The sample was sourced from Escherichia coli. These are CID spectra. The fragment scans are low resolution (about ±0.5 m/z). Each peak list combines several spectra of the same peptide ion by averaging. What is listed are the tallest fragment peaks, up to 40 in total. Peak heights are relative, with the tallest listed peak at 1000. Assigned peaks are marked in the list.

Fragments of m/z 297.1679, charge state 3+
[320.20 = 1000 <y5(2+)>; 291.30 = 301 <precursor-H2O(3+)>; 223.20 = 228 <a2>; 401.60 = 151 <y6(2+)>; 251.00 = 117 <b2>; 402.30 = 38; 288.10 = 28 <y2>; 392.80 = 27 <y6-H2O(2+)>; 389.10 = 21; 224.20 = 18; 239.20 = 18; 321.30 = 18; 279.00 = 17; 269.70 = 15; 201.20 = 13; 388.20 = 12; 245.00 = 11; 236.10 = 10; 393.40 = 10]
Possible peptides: {"SYTHIIR": "firm, 98%"}
Formula: C40H64N12O11 | Explained intensity: 90% | Organism: Escherichia coli